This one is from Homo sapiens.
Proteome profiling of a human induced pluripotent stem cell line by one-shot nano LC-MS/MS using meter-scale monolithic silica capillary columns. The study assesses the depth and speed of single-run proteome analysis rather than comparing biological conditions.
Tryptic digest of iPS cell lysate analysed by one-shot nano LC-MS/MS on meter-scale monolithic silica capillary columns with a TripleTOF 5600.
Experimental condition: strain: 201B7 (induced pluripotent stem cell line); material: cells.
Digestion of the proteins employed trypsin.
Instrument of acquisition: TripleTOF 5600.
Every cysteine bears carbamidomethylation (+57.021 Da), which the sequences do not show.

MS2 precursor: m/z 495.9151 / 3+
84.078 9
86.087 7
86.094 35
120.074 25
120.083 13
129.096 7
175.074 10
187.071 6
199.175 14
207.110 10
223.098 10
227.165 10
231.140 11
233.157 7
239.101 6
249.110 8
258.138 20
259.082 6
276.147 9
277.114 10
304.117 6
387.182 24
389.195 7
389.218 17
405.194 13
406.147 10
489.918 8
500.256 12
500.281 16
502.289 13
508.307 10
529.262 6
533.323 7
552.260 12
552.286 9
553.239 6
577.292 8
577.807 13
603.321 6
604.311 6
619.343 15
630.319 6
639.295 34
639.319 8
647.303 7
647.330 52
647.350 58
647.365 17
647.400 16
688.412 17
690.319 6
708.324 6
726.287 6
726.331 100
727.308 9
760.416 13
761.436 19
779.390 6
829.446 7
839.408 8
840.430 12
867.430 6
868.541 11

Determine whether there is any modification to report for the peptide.
No modifications to list.

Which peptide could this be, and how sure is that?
{"KIEEFLSSFEEK": "secure"}

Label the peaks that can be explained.
86.09: immonium L/I, 258.14: y2-H2O, 387.18: y3-H2O, 405.19: y3, 489.92: parent-H2O+++, 552.26: y4, 619.34: a5, 630.32: b5-NH3, 639.30: y5, 647.33: b5, 708.32: y6-H2O, 726.33: y6, 760.42: b6, 829.45: b7-H2O, 839.41: y7